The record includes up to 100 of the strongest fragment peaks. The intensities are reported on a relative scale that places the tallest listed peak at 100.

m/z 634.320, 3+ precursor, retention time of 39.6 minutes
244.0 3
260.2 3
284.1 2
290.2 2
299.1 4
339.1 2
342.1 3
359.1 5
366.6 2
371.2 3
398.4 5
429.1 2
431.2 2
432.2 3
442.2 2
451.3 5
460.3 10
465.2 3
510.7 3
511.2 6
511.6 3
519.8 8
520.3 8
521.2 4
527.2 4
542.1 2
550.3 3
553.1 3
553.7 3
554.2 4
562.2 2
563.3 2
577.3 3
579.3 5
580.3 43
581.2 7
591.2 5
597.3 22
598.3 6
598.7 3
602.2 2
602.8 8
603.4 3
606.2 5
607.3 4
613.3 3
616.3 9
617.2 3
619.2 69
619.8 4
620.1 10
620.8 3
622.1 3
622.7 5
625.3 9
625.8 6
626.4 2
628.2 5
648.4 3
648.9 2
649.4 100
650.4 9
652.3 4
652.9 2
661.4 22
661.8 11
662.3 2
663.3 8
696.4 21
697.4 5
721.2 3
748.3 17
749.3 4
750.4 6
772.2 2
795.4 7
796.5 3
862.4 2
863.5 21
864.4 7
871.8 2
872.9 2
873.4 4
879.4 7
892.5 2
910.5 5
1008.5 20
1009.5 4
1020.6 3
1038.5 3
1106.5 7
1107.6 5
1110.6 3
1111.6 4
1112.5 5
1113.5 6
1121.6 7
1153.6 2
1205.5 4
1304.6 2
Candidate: (tmtpro)-C(cam)DPADQDVVHTALR
Assignment confidence: very strong
Modified residues: a TMTpro tag on the N-terminus and carbamidomethylation on C1
Calculated monoisotopic mass: 1899.9434 Da
Bond coverage: 9 of 13
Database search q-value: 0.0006
Taxon: Homo sapiens
Neutral mass: 1899.938 Da
Stretches of unproven order: P3-A4, T11-R14
Fragment matches: a3 at 649.4, b2 at 580.3, y5 at 597.3, y12²⁺ at 661.4, b5 at 863.5, y6 at 696.4, b4 at 748.3, y4 at 460.3, y9²⁺ at 519.8, y7 at 795.4, b7 at 1106.5, b2 isotope at 581.2, b5 isotope at 864.4, y5 isotope at 598.3, y5-H2O at 579.3, b7 isotope at 1107.6, y8 at 910.5, y6 isotope at 697.4, y7²⁺ at 398.4, b4 isotope at 749.3, b8 at 1205.5, y10²⁺ at 577.3, b1 at 465.2, y7 isotope at 796.5, b2-H2O at 562.2, b9 at 1304.6, y10 at 1153.6

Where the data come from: Sample source (organism): Homo sapiens. Sample conditions: strain: Ramos; material: cells; extract: streptavidin enrichment of probe-labelled proteins (protein-directed ABPP); method: TMT multiplex, MS3, Orbitrap; multiplexed conditions: DMSO or competitors FWG-1A, FWG-1B, FWG-2A, FWG-2B (50 µM, 3 h) followed by alkyne probes FWG-3A, FWG-3B, FWG-4A, FWG-4B (10 µM, 1 h); fraction: 04. Cleavage enzyme: trypsin. Fragmented by CID. Fragment masses are of low resolution, good to about 0.5 m/z.